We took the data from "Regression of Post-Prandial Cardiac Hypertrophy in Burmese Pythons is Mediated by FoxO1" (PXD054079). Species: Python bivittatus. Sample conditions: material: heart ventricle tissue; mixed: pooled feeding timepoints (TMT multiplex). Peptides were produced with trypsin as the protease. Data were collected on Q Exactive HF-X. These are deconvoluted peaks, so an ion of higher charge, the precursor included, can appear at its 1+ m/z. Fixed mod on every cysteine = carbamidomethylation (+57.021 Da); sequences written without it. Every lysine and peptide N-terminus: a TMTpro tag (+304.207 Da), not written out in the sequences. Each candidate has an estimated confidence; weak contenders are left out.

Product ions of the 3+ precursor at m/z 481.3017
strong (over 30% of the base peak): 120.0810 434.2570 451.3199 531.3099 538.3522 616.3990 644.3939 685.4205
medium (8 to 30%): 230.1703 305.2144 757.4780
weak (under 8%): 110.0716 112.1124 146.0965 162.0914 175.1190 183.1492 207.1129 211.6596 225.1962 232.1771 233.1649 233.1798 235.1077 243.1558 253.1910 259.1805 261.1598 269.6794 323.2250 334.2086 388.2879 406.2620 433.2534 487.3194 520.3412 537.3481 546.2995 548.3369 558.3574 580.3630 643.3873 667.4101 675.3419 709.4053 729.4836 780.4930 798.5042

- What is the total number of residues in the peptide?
  A total of 7 residues.

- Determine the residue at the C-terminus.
  Lysine [K].

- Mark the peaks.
  451.32 y1; 538.35 y2; 269.68 y2 2+; 685.42 y3; 798.50 y4; 434.26 b1; 531.31 b2; 644.39 b3; 757.48 b4; 520.34 y2-H2O; 667.41 y3-H2O; 334.21 y3-H2O 2+; 780.49 y4-H2O; 406.26 a1; 616.40 a3; 729.48 a4; 207.11 internal-FS-CO; 233.16 internal-IF-CO; 235.11 internal-FS; 261.16 internal-IF; 120.08 F immonium; 305.21 cleaved tag

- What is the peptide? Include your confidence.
  #1 EPIIFSK	very high

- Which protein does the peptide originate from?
  Fumarylacetoacetate hydrolase domain-containing protein 2-like (LOC103058553, A0A9F2WFC6), residues 137 to 143.